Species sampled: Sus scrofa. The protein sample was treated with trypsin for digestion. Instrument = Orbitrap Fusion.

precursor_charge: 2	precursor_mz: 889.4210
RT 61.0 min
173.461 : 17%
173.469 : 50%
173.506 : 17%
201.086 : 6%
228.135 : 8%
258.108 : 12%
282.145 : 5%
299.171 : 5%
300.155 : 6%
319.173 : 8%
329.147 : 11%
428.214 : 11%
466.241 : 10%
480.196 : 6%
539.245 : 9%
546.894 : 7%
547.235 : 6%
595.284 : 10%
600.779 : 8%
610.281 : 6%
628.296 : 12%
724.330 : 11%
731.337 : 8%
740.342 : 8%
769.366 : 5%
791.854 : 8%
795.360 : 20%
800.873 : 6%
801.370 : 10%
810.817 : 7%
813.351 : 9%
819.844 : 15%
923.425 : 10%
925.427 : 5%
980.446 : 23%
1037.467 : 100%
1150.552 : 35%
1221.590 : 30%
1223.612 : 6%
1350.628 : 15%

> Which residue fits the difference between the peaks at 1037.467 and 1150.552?
Spacing 113.085 -> leucine or isoleucine (L/I), residue mass 113.084.

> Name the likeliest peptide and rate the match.
EAVQEALGGQAEEFSGR (99%)

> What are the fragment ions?
201.086 b_2; 228.135 int(VQ); 258.108 int(QE); 282.145 b_3-H2O; 299.171 int(AVQ); 300.155 b_3; 319.173 y_3; 329.147 int(QEA); 428.214 b_4; 466.241 y_4; 539.245 b_5-H2O; 595.284 y_5; 610.281 b_6-H2O; 628.296 b_6; 724.330 y_6; 731.337 y_14-NH3^2; 795.360 y_7; 923.425 y_8; 980.446 y_9; 1037.467 y_10; 1150.552 y_11; 1221.590 y_12; 1350.628 y_13

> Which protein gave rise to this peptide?
Cytochrome P450 (A0A8D1IK22), residues 85 to 101 (shared; other genes: 4).

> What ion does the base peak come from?
m/z: 1037.467 | Ion: y_10 | Description: the last 10 residues (GGQAEEFSGR), charge 1+

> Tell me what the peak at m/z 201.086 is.
The peak at m/z 201.086 is the ion b_2, which here means the first 2 residues (EA), charge 1+.